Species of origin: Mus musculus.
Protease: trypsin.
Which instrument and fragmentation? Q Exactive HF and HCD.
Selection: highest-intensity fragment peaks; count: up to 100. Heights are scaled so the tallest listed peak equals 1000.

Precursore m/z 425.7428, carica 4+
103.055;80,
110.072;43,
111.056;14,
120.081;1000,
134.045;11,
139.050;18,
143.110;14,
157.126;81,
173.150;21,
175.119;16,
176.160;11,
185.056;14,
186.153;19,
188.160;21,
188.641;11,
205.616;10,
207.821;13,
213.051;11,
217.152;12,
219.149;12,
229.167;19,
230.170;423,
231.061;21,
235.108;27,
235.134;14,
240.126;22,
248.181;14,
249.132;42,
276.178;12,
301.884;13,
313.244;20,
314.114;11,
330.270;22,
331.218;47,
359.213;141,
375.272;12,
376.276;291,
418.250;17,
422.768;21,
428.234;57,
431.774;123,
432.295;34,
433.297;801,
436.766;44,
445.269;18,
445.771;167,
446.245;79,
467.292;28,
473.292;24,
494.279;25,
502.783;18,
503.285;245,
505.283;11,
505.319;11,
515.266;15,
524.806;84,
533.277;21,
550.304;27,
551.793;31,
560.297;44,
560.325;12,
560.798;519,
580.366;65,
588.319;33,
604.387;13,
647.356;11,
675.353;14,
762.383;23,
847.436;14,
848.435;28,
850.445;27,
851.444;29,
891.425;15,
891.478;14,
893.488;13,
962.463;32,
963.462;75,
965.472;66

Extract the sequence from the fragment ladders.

Taking the precursor at m/z 425.7428 with its charge of 4+, we get a neutral mass of 1698.942 Da.

y series | from C-terminus | start H2O + H+ (19.018):
y1 376.276: +357.258 = K(+229.16)
y2 433.297: +57.021 = G
y3 580.366: +147.069 = F
From the final y ion to the whole peptide (MH+): 1119.58 = residues not identified by this step

Beginning at a proton (1.007), read the b ions from the N-terminus:
b1 359.213: +358.206 = E with the terminal +229.16
b2 446.245: +87.032 = S
b3 533.277: +87.032 = S

Across the two ladders, b 533.277 to the complement of y 580.366: 587.31 = residues not identified by this step

Together the steps give [TMT6plex]-ESS[587.31]FGK[TMT6plex], with each open stretch written as its mass.

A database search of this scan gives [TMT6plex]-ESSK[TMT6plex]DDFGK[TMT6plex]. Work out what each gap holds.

K[TMT6plex]DD accounts for the 587.31 gap (calc. 587.312).
Total: 1698.940 Da calculated, 1698.942 Da from the precursor.

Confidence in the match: 0.99
Assignments: 120.08 is immonium F; 188.64 is y1(2+); 217.15 is y2(2+); 230.17 is cleaved tag; 231.06 is internal-DD; 331.22 is a1; 359.21 is b1; 376.28 is y1; 418.25 is a2; 428.23 is b2-18; 433.30 is y2; 436.77 is b4-18(2+); 445.77 is b4(2+); 446.25 is b2; 473.29 is internal-K[TMT6plex]D; 494.28 is b5-18(2+); 503.29 is b5(2+); 505.28 is a3; 515.27 is b3-18; 533.28 is b3; 551.79 is b6-18(2+); 560.33 is internal-SK[TMT6plex]D; 560.80 is b6(2+); 580.37 is y3; 588.32 is internal-K[TMT6plex]DD; 647.36 is internal-SSK[TMT6plex]D; 675.35 is internal-SK[TMT6plex]DD